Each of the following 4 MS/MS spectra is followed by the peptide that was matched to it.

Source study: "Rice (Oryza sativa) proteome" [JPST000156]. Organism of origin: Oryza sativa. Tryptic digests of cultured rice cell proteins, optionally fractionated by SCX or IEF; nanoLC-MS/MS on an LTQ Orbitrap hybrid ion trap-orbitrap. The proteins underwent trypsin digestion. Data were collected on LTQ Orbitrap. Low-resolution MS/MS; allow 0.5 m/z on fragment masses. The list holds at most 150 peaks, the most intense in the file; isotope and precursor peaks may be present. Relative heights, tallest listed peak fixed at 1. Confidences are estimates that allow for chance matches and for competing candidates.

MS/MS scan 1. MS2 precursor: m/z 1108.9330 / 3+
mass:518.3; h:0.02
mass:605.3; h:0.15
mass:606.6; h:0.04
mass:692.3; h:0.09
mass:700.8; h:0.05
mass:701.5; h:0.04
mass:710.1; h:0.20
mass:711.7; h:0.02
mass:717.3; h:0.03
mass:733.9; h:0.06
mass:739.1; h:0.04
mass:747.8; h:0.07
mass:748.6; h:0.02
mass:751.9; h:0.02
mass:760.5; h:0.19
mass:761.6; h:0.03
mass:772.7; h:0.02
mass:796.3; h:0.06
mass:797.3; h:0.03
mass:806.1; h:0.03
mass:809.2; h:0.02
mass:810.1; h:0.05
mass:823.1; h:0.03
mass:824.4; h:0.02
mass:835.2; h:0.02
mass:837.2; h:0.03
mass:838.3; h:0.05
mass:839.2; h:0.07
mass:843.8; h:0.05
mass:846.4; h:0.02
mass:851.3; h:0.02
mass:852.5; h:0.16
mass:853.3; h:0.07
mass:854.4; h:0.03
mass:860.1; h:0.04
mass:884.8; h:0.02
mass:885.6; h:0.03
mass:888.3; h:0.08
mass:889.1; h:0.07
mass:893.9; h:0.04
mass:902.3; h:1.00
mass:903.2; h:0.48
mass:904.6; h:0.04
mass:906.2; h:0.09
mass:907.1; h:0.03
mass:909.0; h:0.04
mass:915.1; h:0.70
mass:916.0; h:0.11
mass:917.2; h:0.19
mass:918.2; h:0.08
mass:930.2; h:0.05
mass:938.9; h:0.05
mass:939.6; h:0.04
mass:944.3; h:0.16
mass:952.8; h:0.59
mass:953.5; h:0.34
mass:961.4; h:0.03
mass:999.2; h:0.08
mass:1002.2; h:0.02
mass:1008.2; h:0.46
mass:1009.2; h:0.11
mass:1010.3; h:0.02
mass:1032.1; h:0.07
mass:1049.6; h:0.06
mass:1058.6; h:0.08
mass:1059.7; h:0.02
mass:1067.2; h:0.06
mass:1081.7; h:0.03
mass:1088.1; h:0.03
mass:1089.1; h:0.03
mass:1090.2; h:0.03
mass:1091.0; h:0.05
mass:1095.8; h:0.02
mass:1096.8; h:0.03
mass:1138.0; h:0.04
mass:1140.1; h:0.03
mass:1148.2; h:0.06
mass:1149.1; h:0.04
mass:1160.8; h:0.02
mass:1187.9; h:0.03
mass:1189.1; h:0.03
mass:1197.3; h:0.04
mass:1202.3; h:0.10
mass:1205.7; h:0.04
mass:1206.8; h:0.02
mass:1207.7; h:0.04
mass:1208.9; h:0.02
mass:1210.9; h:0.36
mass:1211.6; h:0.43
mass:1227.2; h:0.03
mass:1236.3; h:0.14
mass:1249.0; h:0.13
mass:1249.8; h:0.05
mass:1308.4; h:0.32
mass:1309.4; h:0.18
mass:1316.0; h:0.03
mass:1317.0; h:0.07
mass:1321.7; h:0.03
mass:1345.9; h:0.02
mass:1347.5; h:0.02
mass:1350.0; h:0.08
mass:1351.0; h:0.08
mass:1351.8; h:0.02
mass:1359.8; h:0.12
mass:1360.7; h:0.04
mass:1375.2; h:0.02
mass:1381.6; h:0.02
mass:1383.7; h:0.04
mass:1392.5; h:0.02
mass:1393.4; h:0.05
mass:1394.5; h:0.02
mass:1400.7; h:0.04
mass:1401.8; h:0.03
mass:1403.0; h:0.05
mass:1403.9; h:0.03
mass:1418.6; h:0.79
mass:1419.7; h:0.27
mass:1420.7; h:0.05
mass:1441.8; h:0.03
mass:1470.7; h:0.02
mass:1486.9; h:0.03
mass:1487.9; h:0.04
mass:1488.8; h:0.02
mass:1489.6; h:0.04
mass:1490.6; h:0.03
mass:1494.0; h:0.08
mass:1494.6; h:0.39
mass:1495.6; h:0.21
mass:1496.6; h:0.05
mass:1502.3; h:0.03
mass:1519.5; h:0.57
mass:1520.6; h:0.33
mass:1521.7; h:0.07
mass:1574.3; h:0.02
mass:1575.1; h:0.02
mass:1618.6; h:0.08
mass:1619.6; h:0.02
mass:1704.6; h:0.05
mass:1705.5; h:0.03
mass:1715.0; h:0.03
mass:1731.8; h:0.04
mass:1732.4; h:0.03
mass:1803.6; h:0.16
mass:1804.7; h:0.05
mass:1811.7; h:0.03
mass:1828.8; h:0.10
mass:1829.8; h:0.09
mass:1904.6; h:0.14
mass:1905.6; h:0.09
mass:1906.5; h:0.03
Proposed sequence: LTLHNLC[Carbamidomethyl]PYPVWPLVTPNTGFPSISGNTAR isolated at M+2
Chance of being right: 90%
Not ruled out: n/a
Observed mass: 3323.777 Da (M+2 peak)
Residues whose order the peaks leave open: L1-L6, P8-V11, P17-F21, P22-I24, S25-R30
Peak identities: 902.3 = y9, 1418.6 = y14, 915.1 = y18^2, 952.8 = b16^2, 1519.5 = y15, 903.2 = y9 M+1, 1008.2 = y19^2, 1211.6 = b21^2, 1494.6 = b12, 1520.6 = y15 M+1, 1308.4 = b11, 1419.7 = y14 M+1, 1495.6 = b12 M+1, 710.1 = y14^2, 760.5 = y15^2, 1309.4 = b11 M+1, 1803.6 = b15, 944.3 = b16-17^2 or b16-18^2, 852.5 = b7, 605.3 = y6 or b10^2, 1236.3 = y23^2, 1359.8 = b24^2, 1828.8 = y18, 692.3 = b6, 1829.8 = y18 M+1, 906.2 = y18-18^2 or y18-17^2, 1618.6 = y16, 853.3 = b7 M+1, 1804.7 = b15 M+1, 1731.8 = y17, 1619.6 = y16 M+1

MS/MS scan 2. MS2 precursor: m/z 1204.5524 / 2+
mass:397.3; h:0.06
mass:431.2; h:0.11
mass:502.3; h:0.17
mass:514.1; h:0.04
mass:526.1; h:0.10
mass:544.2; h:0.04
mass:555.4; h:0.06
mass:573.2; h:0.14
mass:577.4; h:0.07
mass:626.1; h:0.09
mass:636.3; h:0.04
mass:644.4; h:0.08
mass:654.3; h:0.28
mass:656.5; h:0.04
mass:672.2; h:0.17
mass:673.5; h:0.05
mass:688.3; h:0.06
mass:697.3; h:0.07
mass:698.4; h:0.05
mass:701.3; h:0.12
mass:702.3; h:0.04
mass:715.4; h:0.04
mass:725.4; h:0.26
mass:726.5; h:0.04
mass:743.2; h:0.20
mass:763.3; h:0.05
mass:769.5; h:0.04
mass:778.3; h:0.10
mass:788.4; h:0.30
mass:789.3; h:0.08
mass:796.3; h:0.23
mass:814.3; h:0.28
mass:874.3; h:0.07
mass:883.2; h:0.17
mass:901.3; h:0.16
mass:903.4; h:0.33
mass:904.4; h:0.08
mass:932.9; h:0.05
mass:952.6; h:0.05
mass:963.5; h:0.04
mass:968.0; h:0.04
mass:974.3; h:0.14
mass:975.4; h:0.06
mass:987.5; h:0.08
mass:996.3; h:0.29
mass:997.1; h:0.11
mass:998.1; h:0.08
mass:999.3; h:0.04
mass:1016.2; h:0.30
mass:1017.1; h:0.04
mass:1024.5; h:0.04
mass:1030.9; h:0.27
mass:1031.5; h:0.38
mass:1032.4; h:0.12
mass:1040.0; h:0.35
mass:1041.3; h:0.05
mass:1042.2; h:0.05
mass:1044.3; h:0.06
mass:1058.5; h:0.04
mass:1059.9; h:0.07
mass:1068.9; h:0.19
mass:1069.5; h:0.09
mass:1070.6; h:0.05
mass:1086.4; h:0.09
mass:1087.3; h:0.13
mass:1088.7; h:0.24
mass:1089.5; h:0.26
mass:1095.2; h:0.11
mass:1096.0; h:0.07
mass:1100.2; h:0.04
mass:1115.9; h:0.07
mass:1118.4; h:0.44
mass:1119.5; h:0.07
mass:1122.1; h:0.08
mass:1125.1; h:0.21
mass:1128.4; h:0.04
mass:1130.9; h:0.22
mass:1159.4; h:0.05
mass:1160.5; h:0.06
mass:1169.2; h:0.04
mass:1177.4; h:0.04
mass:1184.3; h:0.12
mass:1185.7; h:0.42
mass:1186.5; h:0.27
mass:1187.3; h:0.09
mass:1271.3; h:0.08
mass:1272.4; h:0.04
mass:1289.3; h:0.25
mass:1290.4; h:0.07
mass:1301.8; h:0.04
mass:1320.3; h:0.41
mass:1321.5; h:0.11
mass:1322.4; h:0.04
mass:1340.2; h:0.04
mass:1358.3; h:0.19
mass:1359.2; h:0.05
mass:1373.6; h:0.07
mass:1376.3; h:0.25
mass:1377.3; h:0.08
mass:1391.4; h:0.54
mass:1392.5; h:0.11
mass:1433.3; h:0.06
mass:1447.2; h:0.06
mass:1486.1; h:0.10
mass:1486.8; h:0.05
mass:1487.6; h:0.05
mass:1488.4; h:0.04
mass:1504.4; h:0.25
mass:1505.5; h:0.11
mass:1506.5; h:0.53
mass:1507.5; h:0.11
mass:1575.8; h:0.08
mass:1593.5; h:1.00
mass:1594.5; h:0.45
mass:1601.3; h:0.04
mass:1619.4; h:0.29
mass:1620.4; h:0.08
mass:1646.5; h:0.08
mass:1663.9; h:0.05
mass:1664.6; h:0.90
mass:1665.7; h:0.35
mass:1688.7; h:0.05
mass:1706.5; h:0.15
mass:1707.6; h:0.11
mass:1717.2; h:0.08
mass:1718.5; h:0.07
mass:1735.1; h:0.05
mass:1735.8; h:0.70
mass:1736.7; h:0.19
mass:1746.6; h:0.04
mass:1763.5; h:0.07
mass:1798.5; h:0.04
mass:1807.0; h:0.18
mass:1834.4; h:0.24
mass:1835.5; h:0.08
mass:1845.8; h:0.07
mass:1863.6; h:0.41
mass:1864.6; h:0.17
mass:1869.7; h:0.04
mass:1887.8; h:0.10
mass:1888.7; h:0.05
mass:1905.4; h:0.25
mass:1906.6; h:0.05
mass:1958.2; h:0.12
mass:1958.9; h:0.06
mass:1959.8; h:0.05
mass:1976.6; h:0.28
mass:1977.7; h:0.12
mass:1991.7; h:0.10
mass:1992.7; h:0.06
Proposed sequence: SAAVSGAGAAASDADSSGADSGAAAAAAAK isolated at M+1
Chance of being right: 99%
Not ruled out: n/a
Observed mass: 2407.090 Da (M+1 peak)
Residues whose order the peaks leave open: G6-A7, G8-A9, D15-S16, A26-K30
Peak identities: 1593.5 = y19, 1664.6 = y20, 1735.8 = y21, 1391.4 = y17, 1506.5 = y18, 1594.5 = y19 M+1, 1118.4 = y14, 1320.3 = y16, 1863.6 = y23, 1031.5 = y13, 1040.0 = y26^2, 1665.7 = y20 M+1, 903.4 = y11, 788.4 = y10, 1016.2 = b13, 996.3 = y25^2, 1619.4 = b20, 814.3 = b11, 1976.6 = b25, 654.3 = b9-18, 725.4 = b10-18, 1089.5 = y27^2, 1289.3 = b16, 1376.3 = b17, 1905.4 = b24, 1504.4 = b19, 1834.4 = b23, 796.3 = b11-18, 1125.1 = y28^2, 743.2 = b10, 1358.3 = b17-18, 1736.7 = y21 M+1, 502.3 = y6, 883.2 = b12-18, 672.2 = b9, 1864.6 = y23 M+1, 901.3 = b12, 1706.5 = b21, 974.3 = y12, 573.2 = y7, 1087.3 = b14, 1032.4 = y13 M+1, 1977.7 = b25 M+1, 1184.3 = b15-18, 701.3 = y9, 431.2 = y5, 1321.5 = y16 M+1, 1392.5 = y17 M+1, 1505.5 = b19 M+1, 1707.6 = b21 M+1, 1507.5 = y18 M+1, 526.1 = b7-18, 1991.7 = y25, 1887.8 = b24-18, 626.1 = y8-18, 1271.3 = b16-18, 1835.5 = b23 M+1, 1377.3 = b17 M+1, 789.3 = y10 M+1, 1620.4 = b20 M+1, 1646.5 = y20-18, 904.4 = y11 M+1, 1119.5 = y14 M+1, 1290.4 = b16 M+1, 1718.5 = y21-17, 1373.6 = y17-18, 1763.5 = b22, 1433.3 = b18, 1160.5 = y29^2, 1992.7 = y25 M+1, 975.4 = y12 M+1, 1888.7 = b24-18 M+1, 1906.6 = b24 M+1, 1359.2 = b17-18 M+1, 1688.7 = b21-18, 1272.4 = b16-18 M+1, 544.2 = b7, 702.3 = y9 M+1, 1017.1 = b13 M+1, 726.5 = b10-18 M+1

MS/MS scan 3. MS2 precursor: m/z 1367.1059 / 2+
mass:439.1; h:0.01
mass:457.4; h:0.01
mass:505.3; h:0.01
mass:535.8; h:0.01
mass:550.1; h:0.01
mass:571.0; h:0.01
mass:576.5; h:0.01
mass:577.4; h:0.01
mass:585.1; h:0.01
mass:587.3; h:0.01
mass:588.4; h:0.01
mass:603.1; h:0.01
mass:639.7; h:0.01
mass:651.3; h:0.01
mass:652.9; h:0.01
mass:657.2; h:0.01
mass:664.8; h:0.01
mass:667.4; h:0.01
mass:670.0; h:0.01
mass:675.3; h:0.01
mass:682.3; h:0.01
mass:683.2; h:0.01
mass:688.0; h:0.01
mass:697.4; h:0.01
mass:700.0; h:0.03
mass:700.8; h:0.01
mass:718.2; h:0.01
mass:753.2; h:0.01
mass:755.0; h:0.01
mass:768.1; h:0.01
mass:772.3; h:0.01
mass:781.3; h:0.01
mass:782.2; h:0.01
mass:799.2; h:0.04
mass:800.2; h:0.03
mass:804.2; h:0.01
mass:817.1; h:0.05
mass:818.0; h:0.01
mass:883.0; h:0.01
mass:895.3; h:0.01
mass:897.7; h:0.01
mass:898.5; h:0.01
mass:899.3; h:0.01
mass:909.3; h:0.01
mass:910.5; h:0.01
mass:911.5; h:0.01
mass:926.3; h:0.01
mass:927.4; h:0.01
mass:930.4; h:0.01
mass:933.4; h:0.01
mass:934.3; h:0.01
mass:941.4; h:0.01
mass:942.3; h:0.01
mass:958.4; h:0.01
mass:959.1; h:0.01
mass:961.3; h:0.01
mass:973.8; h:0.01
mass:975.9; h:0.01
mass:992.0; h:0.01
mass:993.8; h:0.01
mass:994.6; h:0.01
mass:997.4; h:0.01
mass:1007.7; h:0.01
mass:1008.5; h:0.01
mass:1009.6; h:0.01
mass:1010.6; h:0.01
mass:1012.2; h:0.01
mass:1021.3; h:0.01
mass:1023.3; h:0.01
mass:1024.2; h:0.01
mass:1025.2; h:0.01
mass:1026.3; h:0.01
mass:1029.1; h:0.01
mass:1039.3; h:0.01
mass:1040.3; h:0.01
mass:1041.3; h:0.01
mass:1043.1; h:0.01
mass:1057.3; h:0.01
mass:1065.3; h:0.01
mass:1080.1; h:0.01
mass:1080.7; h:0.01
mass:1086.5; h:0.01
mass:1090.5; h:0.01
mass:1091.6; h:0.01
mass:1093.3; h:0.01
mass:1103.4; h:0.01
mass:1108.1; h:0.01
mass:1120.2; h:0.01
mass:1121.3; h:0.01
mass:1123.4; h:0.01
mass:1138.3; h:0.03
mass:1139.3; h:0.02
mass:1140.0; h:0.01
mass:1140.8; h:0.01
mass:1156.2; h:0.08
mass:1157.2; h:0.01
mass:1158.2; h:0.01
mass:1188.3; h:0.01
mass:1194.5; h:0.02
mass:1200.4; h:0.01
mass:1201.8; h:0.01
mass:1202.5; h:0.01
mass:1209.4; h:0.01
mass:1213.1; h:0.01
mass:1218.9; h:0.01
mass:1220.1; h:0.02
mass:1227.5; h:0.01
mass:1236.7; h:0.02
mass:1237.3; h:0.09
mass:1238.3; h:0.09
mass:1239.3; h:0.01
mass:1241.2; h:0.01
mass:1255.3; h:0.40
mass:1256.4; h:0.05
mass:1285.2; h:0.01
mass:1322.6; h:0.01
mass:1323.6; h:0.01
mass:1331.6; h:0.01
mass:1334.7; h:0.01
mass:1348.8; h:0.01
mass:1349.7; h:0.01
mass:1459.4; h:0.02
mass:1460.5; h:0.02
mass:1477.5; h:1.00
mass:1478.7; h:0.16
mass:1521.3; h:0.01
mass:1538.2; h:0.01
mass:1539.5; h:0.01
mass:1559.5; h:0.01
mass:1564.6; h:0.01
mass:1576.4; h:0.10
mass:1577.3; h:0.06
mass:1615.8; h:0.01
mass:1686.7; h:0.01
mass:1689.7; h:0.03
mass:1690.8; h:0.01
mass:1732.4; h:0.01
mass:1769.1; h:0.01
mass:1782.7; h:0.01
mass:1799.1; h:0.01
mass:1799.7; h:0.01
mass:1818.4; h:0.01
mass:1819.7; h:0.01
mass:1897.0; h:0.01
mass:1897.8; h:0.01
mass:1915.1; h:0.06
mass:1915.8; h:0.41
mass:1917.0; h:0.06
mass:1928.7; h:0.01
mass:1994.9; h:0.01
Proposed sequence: EENDDDVPELVPGENFEEVAQETK isolated at M+1
Chance of being right: 90%
Not ruled out: n/a
Observed mass: 2732.197 Da (M+1 peak)
Residues whose order the peaks leave open: E1-V7, P8-E9, P12-E14, N15-K24
Peak identities: 1477.5 = y13, 1915.8 = y17, 1255.3 = b11, 1478.7 = y13 M+1, 1576.4 = y14, 1238.3 = b11-17, 1237.3 = b11-18, 1156.2 = b10, 1917.0 = y17 M+1, 1577.3 = y14 M+1, 817.1 = b7, 1256.4 = b11 M+1, 799.2 = b7-18, 1138.3 = b10-18, 700.0 = b6-18, 1689.7 = y15, 1194.5 = y10, 1690.8 = y15 M+1, 818.0 = b7 M+1, 1157.2 = b10 M+1, 1239.3 = b11-17 M+1

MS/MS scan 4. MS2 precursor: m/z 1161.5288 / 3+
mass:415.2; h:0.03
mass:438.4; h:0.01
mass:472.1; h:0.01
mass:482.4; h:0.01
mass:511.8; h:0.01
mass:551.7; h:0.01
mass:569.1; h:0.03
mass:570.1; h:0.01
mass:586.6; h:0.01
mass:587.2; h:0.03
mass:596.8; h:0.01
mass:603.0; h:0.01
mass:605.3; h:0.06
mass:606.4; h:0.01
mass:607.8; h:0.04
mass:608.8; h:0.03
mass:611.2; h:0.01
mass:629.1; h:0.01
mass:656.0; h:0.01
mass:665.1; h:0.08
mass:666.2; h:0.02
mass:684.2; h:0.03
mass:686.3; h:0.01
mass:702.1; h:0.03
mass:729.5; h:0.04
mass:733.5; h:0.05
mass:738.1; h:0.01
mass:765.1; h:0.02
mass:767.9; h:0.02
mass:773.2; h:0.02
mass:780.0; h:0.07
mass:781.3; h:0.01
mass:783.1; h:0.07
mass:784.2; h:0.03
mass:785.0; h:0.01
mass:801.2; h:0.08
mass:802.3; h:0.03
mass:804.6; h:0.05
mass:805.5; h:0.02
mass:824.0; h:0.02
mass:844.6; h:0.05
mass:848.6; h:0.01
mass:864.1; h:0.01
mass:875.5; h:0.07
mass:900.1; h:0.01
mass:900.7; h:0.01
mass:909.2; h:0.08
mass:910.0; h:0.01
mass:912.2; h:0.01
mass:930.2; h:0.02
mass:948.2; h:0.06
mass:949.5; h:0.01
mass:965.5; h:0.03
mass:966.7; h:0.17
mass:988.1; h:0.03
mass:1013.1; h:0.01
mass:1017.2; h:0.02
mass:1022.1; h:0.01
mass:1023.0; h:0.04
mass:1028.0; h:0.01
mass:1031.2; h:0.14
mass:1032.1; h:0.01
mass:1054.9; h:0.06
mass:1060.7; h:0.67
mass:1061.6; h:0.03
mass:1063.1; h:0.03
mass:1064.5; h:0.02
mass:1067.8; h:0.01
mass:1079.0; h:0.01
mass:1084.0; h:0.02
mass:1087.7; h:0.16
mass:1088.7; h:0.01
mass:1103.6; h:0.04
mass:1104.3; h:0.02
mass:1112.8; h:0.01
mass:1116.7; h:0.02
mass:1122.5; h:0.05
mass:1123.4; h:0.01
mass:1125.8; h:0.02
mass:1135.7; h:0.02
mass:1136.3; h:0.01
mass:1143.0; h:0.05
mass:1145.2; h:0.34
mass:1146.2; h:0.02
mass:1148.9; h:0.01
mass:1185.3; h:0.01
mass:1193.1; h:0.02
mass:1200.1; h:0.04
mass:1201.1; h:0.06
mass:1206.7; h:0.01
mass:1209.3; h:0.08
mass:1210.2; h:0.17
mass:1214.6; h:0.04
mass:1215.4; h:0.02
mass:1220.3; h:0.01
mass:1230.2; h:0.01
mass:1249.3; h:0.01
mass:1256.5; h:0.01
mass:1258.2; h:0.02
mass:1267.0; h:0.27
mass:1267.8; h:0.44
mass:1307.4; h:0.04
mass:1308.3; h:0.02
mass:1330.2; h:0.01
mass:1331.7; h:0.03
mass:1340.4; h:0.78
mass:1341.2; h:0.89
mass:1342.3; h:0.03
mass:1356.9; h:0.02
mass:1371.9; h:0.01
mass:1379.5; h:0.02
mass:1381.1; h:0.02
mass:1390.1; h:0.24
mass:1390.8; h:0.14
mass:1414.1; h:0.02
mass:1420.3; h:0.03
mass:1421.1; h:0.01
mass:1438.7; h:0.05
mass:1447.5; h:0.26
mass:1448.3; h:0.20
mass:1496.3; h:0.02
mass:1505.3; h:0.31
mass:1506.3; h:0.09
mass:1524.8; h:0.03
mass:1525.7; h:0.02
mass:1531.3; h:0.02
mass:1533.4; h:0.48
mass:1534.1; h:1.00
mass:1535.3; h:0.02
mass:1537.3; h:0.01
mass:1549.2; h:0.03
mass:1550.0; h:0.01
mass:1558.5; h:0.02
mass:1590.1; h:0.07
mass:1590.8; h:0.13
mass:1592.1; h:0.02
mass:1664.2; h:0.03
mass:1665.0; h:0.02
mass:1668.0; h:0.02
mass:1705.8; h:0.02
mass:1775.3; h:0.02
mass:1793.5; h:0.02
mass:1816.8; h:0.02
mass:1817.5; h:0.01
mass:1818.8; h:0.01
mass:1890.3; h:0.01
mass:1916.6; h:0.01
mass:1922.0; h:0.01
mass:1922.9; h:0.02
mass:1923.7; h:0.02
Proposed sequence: DGELGDDVFDEDLEDEETENPELAAKPVYVK isolated at M+2
Chance of being right: 99%
Not ruled out: n/a
Observed mass: 3481.565 Da (M+2 peak)
Residues whose order the peaks leave open: D1-E3, P21-L23, P27-K31
Peak identities: 1534.1 = y27^2, 1340.4 = y23^2, 1060.7 = y28^3, 1145.2 = y20^2, 1505.3 = y26^2, 1267.0 = y22^2, 1447.5 = y25^2, 1390.1 = y24^2, 966.7 = y17^2, 1087.7 = y19^2, 1031.2 = y18^2, 1209.3 = y21^2, 665.1 = y12^2, 909.2 = y16^2, 875.5 = y8, 780.0 = y14^2, 605.3 = y5, 804.6 = y7, 844.6 = y15^2, 733.5 = y6, 1214.6 = y11, 1307.4 = b12, 729.5 = y13^2, 587.2 = b6, 684.2 = b7-18, 415.2 = b4, 1793.5 = b16, 1308.3 = b12 M+1, 805.5 = y7 M+1, 606.4 = y5 M+1